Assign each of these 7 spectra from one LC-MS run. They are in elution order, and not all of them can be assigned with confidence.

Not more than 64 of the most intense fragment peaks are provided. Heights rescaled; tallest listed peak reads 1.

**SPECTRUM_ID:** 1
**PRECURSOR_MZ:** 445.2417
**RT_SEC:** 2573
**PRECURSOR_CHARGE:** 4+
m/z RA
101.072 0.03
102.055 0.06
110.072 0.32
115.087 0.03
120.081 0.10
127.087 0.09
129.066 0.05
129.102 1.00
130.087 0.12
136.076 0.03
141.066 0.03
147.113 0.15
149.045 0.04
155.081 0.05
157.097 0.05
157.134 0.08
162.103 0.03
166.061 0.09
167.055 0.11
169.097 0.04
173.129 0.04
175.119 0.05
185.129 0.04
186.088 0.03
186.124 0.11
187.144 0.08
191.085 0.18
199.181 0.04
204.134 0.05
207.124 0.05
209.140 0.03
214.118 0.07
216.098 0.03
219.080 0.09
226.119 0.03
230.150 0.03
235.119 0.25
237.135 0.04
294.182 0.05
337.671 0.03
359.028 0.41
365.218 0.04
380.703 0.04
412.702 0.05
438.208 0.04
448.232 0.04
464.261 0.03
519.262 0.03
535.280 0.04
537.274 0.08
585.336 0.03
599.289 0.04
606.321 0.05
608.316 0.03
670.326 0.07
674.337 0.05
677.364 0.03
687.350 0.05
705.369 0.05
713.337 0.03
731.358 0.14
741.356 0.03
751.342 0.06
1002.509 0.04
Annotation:
m/z 147.11: y1
m/z 204.13: y2
m/z 438.21: y4
m/z 537.27: y5
m/z 674.34: y6
m/z 337.67: y6²⁺
m/z 731.36: y7
m/z 1002.51: y10
m/z 608.32: y12²⁺
m/z 230.15: b2
m/z 464.26: b4
m/z 129.10: y1-H2O
m/z 130.09: y1-NH3
m/z 186.12: y2-H2O
m/z 519.26: y5-H2O
m/z 448.23: internal-PHVN
m/z 110.07: H immonium
Matches: {"TKPHVNVGTIGHVD[-18.0106]HGK": 0.85}
Elemental formula: C78H124N26O22
Protein: Elongation factor Tu (tuf1, Q79G84)
Protein positions: 9-25
Measured neutral mass: 1776.938 Da
Residues the ladder does not order: T1-K2, P3-H4, N6-V7, G8-I10, D14-H15

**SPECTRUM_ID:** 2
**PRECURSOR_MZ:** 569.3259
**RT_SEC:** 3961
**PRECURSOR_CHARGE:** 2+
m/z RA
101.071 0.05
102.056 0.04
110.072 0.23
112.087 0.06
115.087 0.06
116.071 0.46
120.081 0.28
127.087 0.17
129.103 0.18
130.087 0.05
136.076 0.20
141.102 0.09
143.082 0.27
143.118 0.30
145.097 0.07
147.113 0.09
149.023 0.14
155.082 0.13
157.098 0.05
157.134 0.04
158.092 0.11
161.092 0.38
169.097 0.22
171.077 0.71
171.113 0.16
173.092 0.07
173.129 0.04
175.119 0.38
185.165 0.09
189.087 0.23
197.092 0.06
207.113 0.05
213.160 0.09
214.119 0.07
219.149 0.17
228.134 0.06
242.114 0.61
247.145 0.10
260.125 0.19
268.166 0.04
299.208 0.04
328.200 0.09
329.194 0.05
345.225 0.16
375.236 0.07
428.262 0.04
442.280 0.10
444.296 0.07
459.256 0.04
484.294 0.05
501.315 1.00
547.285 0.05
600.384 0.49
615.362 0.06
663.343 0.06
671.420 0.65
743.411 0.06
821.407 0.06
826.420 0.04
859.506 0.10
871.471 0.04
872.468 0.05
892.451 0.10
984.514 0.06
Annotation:
m/z 175.12: y1
m/z 375.24: y3
m/z 547.29: y5
m/z 826.42: y8
m/z 213.16: b2
m/z 158.09: y1-NH3
m/z 185.17: a2
m/z 110.07: H immonium
m/z 112.09: R-NH3 immonium
Matches: {"VLVAAHGN[+0.9840]SLR": 0.25}
Measured neutral mass: 1136.637 Da

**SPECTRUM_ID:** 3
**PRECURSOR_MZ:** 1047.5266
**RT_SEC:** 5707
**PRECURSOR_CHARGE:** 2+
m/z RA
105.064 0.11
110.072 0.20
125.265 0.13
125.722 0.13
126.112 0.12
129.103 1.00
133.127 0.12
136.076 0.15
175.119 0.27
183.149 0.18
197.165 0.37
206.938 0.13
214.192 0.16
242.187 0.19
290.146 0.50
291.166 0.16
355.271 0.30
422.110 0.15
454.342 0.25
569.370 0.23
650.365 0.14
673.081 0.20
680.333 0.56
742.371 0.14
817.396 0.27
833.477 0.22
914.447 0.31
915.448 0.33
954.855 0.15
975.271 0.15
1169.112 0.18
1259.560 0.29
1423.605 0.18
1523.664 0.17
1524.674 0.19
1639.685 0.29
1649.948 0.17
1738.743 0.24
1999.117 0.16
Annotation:
m/z 291.17: y3
m/z 680.33: y8
m/z 817.40: y9
m/z 914.45: y10
m/z 1259.56: y14
m/z 1523.66: y16
m/z 242.19: b2
m/z 355.27: b3
m/z 454.34: b4
m/z 569.37: b5
m/z 833.48: b7
m/z 129.10: y1-H2O
m/z 214.19: a2
m/z 110.07: H immonium
m/z 136.08: Y immonium
m/z 915.45: y10 isotope
m/z 1524.67: y16 isotope
Matches: {"KIIVDTYGGAC[+57.0215]PHGGGAFSGK via the M+2 peak": 0.90}
Elemental formula: C92H142N26O28S
Protein: S-adenosylmethionine synthase (metK, Q7WQX8)
Protein positions: 250-270
Measured neutral mass: 2093.039 Da (M+2 peak)
Residues the ladder does not order: K1-I2, T6-Y7, G8-C11, G14-F18, S19-K21

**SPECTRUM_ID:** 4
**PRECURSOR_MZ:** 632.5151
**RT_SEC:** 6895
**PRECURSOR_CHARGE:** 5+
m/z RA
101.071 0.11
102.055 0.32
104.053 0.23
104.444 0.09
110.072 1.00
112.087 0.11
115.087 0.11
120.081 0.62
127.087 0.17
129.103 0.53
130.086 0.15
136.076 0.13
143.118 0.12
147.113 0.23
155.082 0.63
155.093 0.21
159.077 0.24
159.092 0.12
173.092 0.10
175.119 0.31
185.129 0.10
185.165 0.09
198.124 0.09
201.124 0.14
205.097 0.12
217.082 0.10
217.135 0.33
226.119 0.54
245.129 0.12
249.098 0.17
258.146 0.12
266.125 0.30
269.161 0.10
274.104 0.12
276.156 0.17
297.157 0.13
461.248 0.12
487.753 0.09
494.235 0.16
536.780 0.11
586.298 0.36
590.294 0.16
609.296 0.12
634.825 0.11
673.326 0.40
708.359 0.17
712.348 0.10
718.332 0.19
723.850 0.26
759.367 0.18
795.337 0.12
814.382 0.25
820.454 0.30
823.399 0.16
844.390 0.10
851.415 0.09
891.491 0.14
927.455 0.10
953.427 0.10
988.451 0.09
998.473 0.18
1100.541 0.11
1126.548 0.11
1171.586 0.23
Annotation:
m/z 175.12: y1
m/z 461.25: y5
m/z 590.29: y6
m/z 487.75: y9²⁺
m/z 609.30: y12²⁺
m/z 673.33: y14²⁺
m/z 723.85: y15²⁺
m/z 759.37: y16²⁺
m/z 823.40: y18²⁺
m/z 718.33: b6
m/z 494.24: b9²⁺
m/z 1100.54: b10
m/z 1171.59: b11
m/z 586.30: b11²⁺
m/z 634.83: b12²⁺
m/z 708.36: b13²⁺
m/z 844.39: y8-NH3
m/z 814.38: y18-H2O²⁺
m/z 201.12: a2
m/z 127.09: internal-PG-CO
m/z 155.08: internal-PG
m/z 159.08: internal-TG
m/z 173.09: internal-TA
m/z 185.13: internal-AI
m/z 217.14: internal-PF-CO
m/z 226.12: internal-PGA
m/z 245.13: internal-PF
m/z 297.16: internal-PGAA
m/z 102.06: E immonium
m/z 110.07: H immonium
m/z 112.09: R-NH3 immonium
m/z 120.08: F immonium
Matches: {"VETHNHPTAIAPFPGAATGAGGEIRDEGATGR via the M+1 peak": 0.90}
Elemental formula: C134H209N43O46
Protein: Phosphoribosylformylglycinamidine synthase (purL, A0ABR4RA34)
Protein positions: 310-341
Measured neutral mass: 3157.539 Da (M+1 peak)
Residues the ladder does not order: V1-H6, P7-A9, G15-A16, G19-A20, G21-E23, I24-D26, G28-G31

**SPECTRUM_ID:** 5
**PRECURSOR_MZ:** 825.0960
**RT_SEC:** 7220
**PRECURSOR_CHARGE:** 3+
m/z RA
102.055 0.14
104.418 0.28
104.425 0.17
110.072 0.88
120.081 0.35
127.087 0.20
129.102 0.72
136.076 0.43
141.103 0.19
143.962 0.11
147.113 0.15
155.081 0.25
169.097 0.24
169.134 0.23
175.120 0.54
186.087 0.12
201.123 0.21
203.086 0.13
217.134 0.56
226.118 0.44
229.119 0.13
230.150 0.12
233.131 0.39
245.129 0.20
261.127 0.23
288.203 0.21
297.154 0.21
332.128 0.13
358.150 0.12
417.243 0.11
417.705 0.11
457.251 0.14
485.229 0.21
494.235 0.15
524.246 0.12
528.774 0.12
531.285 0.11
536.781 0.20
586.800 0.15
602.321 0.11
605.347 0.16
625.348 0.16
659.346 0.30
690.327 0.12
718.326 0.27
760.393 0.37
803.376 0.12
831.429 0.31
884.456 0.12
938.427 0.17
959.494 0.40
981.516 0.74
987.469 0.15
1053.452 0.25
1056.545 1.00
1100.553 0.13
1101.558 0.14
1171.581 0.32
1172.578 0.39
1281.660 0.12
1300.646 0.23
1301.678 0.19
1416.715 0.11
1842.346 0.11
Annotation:
m/z 175.12: y1
m/z 288.20: y2
m/z 417.24: y3
m/z 531.29: y5
m/z 602.32: y6
m/z 659.35: y7
m/z 760.39: y8
m/z 831.43: y9
m/z 959.49: y11
m/z 1056.55: y12
m/z 528.77: y12²⁺
m/z 1300.65: y14
m/z 229.12: b2
m/z 718.33: b6
m/z 987.47: b9
m/z 494.24: b9²⁺
m/z 1100.55: b10
m/z 1171.58: b11
m/z 884.46: y10-H2O
m/z 485.23: b9-H2O²⁺
m/z 201.12: a2
m/z 690.33: a6
m/z 127.09: internal-PG-CO
m/z 141.10: internal-AP-CO
m/z 155.08: internal-PG
m/z 169.10: internal-AP
m/z 186.09: internal-GAG
m/z 217.13: internal-PF-CO
m/z 226.12: internal-PGA
m/z 245.13: internal-PF
m/z 297.15: internal-PGAA
m/z 102.06: E immonium
m/z 110.07: H immonium
m/z 120.08: F immonium
m/z 1101.56: b10 isotope
m/z 1172.58: b11 isotope
Matches: {"VETHNHPTAIAPFPGAATGAGGEIR via the M+2 peak": 0.90}
Elemental formula: C108H167N33O34
Protein: Phosphoribosylformylglycinamidine synthase (purL, A0ABR4RA34)
Protein positions: 310-334
Measured neutral mass: 2472.266 Da (M+2 peak)
Residues the ladder does not order: V1-E2, T3-H6, P7-A9, P12-F13, G15-A16

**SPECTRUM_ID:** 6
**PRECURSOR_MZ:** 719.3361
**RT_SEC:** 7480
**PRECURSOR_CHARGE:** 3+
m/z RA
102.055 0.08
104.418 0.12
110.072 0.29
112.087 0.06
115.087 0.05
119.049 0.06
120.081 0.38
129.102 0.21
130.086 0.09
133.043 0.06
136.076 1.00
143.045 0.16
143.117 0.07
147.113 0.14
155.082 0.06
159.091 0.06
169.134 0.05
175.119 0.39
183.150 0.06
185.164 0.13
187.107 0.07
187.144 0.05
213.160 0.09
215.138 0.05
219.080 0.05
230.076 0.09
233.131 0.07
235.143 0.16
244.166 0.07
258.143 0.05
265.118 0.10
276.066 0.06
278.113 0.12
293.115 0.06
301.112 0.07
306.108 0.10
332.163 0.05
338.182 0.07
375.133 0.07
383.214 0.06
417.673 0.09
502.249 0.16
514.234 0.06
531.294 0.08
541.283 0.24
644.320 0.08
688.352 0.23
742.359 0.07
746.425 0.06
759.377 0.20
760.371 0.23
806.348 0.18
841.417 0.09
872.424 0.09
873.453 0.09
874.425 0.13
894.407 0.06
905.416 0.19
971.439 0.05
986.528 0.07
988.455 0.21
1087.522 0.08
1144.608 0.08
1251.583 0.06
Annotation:
m/z 175.12: y1
m/z 383.21: y3
m/z 541.28: y5
m/z 688.35: y6
m/z 759.38: y7
m/z 874.43: y8
m/z 988.46: y9
m/z 1087.52: y10
m/z 531.29: b5
m/z 806.35: b7
m/z 905.42: b8
m/z 742.36: y7-NH3
m/z 971.44: y9-NH3
m/z 841.42: b8-CH4SO
m/z 219.08: internal-M[+15.9949]A
m/z 230.08: internal-ND
m/z 276.07: internal-C[+57.0215]D
m/z 301.11: internal-NDA
m/z 375.13: internal-C[+57.0215]DV
m/z 110.07: H immonium
m/z 112.09: R-NH3 immonium
m/z 120.08: F immonium
m/z 133.04: C(cam) immonium
m/z 136.08: Y immonium
Matches: {"KM[+15.9949]AALC[+57.0215]DVYVNDAFGTAHR via the M+1 peak": 0.98}
Elemental formula: C92H143N27O29S2
Protein: Phosphoglycerate kinase (pgk, Q7WMK9)
Protein positions: 134-152
Measured neutral mass: 2154.986 Da (M+1 peak)
Residues the ladder does not order: K1-L5, C6-D7, G15-T16, A17-H18

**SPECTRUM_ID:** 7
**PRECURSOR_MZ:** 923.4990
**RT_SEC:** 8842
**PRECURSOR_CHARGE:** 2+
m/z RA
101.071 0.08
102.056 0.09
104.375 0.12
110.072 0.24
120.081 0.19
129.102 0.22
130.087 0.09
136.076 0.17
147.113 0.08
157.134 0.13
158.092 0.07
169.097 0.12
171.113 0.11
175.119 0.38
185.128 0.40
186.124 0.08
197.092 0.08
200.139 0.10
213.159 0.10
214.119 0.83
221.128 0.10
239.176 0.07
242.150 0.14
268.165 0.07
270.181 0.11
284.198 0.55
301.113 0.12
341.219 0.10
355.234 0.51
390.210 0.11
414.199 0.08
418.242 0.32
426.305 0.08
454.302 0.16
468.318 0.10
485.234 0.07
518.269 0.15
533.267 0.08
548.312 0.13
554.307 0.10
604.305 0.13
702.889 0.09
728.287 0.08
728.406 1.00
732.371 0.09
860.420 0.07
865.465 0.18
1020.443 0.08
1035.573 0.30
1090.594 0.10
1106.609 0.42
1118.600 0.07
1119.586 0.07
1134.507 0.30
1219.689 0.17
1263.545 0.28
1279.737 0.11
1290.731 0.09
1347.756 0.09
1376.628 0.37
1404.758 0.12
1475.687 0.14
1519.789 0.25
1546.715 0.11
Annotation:
m/z 175.12: y1
m/z 390.21: y4
m/z 518.27: y6
m/z 728.41: y8
m/z 865.47: y9
m/z 1035.57: y11
m/z 1106.61: y12
m/z 1219.69: y13
m/z 1290.73: y14
m/z 1347.76: y15
m/z 702.89: y16²⁺
m/z 1519.79: y17
m/z 214.12: b2
m/z 1118.60: b12
m/z 158.09: y1-NH3
m/z 197.09: b2-NH3
m/z 186.12: a2
m/z 157.13: internal-AI-CO
m/z 171.11: internal-LG
m/z 185.13: internal-AI
m/z 242.15: internal-GAI
m/z 268.17: internal-PLG
m/z 301.11: internal-N[+0.9840]GGA
m/z 355.23: internal-IALG
m/z 110.07: H immonium
Matches: {"VNIN[+0.9840]GGAIALGHPLGASGAR": 0.99}
Elemental formula: C79H132N26O25
Protein: Beta-ketoadipyl-CoA thiolase (pcaF, A0ABR4RCN1)
Protein positions: 346-365
Measured neutral mass: 1844.983 Da
Residues the ladder does not order: V1-N2, L10-G11, P13-L14, G15-A16, S17-A19

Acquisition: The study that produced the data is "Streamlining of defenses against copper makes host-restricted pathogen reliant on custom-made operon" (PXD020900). Sample organism: Bordetella bronchiseptica. Recorded for this sample: material: cells; medium: Stainer-Scholte medium. Proteolysis: trypsin. Mass spectrometer used: Q Exactive.